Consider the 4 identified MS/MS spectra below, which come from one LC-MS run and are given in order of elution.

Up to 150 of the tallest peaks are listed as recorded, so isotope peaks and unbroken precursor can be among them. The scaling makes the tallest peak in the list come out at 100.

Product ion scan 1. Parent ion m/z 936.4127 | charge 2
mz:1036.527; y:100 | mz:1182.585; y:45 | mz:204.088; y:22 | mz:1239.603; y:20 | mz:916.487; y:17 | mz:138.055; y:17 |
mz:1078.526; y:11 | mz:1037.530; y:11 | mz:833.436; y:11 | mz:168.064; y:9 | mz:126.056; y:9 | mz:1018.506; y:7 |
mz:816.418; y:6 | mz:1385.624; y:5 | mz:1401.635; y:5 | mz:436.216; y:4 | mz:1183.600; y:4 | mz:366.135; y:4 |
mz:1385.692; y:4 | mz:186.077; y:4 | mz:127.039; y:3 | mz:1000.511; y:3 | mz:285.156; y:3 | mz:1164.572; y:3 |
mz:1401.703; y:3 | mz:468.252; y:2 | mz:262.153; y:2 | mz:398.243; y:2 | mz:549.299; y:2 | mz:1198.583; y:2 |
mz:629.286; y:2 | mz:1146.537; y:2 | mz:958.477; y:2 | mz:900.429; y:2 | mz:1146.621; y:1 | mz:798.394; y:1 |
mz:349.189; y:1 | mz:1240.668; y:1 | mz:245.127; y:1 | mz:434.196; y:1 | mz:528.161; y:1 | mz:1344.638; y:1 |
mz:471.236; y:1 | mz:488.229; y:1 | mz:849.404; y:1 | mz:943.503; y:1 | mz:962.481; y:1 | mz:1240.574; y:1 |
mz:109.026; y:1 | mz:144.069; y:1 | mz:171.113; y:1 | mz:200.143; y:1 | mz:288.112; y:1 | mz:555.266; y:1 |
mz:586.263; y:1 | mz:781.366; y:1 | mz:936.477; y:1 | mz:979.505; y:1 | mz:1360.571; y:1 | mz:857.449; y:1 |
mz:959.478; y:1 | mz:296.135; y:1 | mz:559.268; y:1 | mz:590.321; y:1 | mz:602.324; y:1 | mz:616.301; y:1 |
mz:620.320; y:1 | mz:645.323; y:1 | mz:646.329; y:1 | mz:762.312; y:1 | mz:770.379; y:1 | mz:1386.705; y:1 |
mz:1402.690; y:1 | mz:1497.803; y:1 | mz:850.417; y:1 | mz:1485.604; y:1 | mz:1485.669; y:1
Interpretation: GLN(+1038.38)ISSSR
Match probability: 0.90
Labelled peaks: 1036.527 = Y1+ | 1182.585 = Y1+Fuc+ | 204.088 = oxonium HexNAc | 1239.603 = Y2+ | 138.055 = oxonium HexNAc fragment | 1037.530 = Y1+ isotope | 168.064 = oxonium HexNAc-2H2O | 436.216 = y4+ | 366.135 = oxonium HexHexNAc | 186.077 = oxonium HexNAc-H2O | 285.156 = b3+ | 468.252 = b5-NH3+ | 262.153 = y2+ | 398.243 = b4+ | 549.299 = y5+ | 349.189 = y3+ | 245.127 = y2-NH3+

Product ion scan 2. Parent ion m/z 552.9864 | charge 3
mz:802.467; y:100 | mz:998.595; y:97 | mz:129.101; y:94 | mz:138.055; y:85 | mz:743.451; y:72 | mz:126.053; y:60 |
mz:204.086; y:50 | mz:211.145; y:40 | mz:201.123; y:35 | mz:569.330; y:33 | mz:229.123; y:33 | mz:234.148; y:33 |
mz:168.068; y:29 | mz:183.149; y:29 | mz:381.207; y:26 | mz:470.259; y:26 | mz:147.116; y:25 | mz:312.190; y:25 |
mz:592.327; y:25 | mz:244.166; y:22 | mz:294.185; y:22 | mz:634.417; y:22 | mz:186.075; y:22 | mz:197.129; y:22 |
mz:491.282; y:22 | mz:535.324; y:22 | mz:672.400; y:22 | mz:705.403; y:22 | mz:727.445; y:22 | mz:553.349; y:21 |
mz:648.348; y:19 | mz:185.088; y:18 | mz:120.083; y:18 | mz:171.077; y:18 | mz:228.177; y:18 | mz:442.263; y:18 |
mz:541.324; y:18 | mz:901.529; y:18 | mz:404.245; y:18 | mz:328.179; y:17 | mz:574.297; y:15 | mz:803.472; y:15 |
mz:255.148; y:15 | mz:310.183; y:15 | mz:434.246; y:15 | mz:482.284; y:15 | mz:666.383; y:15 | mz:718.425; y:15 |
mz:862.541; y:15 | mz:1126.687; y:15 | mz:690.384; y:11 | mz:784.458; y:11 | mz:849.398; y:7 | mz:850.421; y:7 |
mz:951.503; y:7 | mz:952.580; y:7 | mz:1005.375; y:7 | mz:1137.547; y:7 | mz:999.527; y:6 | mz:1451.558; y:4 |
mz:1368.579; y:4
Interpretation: EVVKPVPITSAVSK plus O-linked sugar of composition HexNAc1 (+203.079 Da), site not determined
Match probability: 0.90
Labelled peaks: 802.467 = y8+ | 998.595 = y10+ | 129.101 = y1-H2O+ | 138.055 = oxonium HexNAc fragment | 204.086 = oxonium HexNAc | 211.145 = internal-PI | 201.123 = a2+ | 569.330 = internal-PITSAV | 234.148 = y2+ | 168.068 = oxonium HexNAc-2H2O | 183.149 = internal-PI-CO | 470.259 = internal-PITSA | 312.190 = internal-PIT | 592.327 = y6+ | 186.075 = oxonium HexNAc-H2O | 197.129 = internal-PV | 491.282 = y5+ | 535.324 = b5-H2O+ | 705.403 = y7+ | 727.445 = Y0++ | 442.263 = y9-H2O++ | 901.529 = y9+ | 404.245 = y4+ | 803.472 = y8+ isotope | 862.541 = b8+ | 1126.687 = y11+ | 784.458 = y8-H2O+

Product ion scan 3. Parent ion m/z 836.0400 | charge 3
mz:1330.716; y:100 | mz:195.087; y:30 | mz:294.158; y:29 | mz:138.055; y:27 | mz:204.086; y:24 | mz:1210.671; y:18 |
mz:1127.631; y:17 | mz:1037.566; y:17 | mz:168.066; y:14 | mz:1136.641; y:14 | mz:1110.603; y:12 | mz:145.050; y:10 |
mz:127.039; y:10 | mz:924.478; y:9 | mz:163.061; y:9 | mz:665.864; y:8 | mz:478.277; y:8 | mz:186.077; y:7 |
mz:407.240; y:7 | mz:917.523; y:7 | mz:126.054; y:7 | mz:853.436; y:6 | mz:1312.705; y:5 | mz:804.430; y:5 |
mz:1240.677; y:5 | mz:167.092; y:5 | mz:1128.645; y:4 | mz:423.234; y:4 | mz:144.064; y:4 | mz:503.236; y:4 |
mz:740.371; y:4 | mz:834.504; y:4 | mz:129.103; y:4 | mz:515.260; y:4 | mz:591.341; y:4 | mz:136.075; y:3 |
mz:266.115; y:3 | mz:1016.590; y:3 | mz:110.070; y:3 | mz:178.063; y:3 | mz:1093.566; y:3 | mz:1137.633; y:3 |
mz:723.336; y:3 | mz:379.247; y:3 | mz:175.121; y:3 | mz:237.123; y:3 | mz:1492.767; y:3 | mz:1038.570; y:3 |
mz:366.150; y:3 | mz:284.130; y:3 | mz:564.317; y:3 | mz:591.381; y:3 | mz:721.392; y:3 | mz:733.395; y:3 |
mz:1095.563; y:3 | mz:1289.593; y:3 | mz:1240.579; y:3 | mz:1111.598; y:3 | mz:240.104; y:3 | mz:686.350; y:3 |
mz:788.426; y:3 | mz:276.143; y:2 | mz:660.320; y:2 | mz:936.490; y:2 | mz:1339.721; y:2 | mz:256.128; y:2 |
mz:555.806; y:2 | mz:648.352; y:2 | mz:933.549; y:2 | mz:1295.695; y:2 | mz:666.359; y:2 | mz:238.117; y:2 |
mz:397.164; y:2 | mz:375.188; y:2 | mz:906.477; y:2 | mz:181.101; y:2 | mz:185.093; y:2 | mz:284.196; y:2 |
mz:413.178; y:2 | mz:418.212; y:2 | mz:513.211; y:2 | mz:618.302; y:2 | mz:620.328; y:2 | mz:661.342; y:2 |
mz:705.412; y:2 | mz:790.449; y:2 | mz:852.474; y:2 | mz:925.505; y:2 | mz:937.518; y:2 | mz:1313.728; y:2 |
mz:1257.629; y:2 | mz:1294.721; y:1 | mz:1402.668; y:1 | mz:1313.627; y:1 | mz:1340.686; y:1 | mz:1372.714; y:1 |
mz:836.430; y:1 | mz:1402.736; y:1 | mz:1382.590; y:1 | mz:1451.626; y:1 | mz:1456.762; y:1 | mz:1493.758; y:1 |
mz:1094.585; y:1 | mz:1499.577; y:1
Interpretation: GHVLALN(+1378.48)FTR
Match probability: 0.90
Labelled peaks: 1330.716 = Y1+ | 195.087 = b2+ | 294.158 = b3+ | 138.055 = oxonium HexNAc fragment | 204.086 = oxonium HexNAc | 1127.631 = Y0+ | 168.066 = oxonium HexNAc-2H2O | 665.864 = Y1++ | 478.277 = b5+ | 186.077 = oxonium HexNAc-H2O | 407.240 = b4+ | 167.092 = a2+ | 423.234 = y3+ | 144.064 = oxonium HexNAc fragment | 110.070 = H immonium | 379.247 = a4+ | 175.121 = y1+ | 564.317 = Y0++ | 721.392 = y6+ | 276.143 = b3-H2O+ | 936.490 = b9-NH3+ | 933.549 = y8+ | 284.196 = internal-VLA | 705.412 = b7+ | 852.474 = b8+

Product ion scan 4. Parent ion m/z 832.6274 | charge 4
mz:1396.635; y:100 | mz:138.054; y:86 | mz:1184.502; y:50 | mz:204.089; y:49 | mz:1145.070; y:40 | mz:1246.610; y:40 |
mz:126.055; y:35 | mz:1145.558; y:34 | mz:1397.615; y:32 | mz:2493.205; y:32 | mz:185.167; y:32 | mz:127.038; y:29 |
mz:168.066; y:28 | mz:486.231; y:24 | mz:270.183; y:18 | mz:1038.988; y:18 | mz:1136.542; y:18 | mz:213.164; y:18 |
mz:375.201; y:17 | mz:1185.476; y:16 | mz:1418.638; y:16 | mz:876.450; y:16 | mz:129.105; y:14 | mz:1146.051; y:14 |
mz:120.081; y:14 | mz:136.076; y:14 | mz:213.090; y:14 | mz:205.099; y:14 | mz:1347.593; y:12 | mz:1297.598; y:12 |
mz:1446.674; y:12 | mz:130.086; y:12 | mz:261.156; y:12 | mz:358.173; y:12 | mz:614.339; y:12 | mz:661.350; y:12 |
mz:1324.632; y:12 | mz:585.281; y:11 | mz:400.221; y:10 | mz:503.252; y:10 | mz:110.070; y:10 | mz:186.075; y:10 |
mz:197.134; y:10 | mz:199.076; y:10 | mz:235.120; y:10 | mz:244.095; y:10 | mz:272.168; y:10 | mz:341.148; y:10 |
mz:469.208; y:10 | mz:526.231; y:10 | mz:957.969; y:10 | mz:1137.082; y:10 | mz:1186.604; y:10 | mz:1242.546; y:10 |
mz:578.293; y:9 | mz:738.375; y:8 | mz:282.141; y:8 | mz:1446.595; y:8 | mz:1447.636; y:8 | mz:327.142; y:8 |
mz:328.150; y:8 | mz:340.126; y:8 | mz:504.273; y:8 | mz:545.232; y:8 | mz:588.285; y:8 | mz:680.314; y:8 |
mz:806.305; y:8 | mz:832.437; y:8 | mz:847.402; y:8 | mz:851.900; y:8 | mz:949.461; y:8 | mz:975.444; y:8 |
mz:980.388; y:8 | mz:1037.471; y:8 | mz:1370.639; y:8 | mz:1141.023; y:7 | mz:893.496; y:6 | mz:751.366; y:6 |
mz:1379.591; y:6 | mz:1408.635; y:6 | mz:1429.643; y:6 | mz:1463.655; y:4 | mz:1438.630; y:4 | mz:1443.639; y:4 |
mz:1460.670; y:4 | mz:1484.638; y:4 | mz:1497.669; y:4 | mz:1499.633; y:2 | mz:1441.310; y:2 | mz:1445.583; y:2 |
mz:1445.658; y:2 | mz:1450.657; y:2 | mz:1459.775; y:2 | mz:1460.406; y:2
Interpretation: VLGFSSEREFEDYVKQNNK, glycosylated (about 1038 Da of glycan, composition uncertain)
Match probability: 0.90
Labelled peaks: 1396.635 = b12+ | 138.054 = oxonium HexNAc fragment | 204.089 = oxonium HexNAc | 1145.070 = Y0++ | 1246.610 = Y1++ | 185.167 = a2+ | 168.066 = oxonium HexNAc-2H2O | 486.231 = y4-NH3+ | 270.183 = b3+ | 1038.988 = y17++ | 213.164 = b2+ | 375.201 = y3+ | 876.450 = b8+ | 120.081 = F immonium | 136.076 = Y immonium | 205.099 = internal-GF | 130.086 = y1-NH3+ | 261.156 = y2+ | 358.173 = y3-NH3+ | 503.252 = y4+ | 186.075 = oxonium HexNAc-H2O | 957.969 = b16++ | 504.273 = b5+ | 949.461 = b16-NH3++ | 893.496 = y7+ | 1379.591 = b12-NH3+

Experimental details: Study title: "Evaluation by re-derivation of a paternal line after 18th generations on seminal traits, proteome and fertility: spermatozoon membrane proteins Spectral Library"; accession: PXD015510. organism=Oryctolagus cuniculus cuniculus. Pooled sperm membrane protein extracts resolved by 1D SDS-PAGE, 5 gel slices in-gel trypsin digested; nanoLC C18 30-min gradient on TripleTOF 5600, data-dependent acquisition for SWATH spectral library. Sample conditions: strain: paternal line R; material: spermatozoa. Proteins were subjected to digestion with trypsin. What were the spectra measured on? TripleTOF 5600.